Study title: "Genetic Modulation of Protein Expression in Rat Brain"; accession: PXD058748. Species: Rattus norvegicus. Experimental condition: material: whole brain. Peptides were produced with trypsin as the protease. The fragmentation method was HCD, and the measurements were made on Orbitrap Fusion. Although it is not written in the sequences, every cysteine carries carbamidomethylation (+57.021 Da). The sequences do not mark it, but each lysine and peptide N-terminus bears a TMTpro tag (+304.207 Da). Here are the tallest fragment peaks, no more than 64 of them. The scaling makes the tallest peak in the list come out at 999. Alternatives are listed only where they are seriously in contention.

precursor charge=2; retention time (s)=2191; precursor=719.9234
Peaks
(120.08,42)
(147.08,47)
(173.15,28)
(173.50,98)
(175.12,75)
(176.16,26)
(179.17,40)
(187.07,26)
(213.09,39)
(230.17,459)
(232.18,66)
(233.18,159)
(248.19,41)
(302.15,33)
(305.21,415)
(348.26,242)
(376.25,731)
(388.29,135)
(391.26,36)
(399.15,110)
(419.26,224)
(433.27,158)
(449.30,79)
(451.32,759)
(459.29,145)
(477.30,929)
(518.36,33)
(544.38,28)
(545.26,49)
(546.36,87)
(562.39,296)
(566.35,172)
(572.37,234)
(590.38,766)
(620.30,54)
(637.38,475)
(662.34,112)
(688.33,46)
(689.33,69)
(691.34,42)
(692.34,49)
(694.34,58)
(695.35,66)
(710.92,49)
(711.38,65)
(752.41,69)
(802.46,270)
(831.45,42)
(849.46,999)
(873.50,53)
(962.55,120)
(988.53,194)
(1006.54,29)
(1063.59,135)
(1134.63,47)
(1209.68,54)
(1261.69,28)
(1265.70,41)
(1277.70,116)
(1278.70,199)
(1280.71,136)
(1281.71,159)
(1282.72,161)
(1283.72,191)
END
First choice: ATLPDADK (confidence 99%)
Modified residues: only the fixed ones | Molecular formula: C51[13C]14H109N11[15N]4O20 | Monoisotopic mass: 1437.8324 Da | Explained intensity: 67% | Source protein: Alpha-actinin-1 (Actn1, Q9Z1P2) | Protein positions: 556-563 | Protein's organism: Rattus norvegicus | Precursor neutral mass: 1437.832 Da | Residues the ladder does not order: none
Matched peaks:
- internal DA, 187.07
- internal PD, 213.09
- whole tag, 305.21
- a1, 348.26
- b1, 376.25
- internal PDAD, 399.15
- a2, 449.30
- y1, 451.32
- b2-18, 459.29
- b2, 477.30
- a3, 562.39
- y2, 566.35
- b3-18, 572.37
- b3, 590.38
- y3, 637.38
- precursor-18^2, 710.92
- y4, 752.41
- b5, 802.46
- y5-18, 831.45
- y5, 849.46
- b6, 873.50
- y6, 962.55
- b7, 988.53
- y7, 1063.59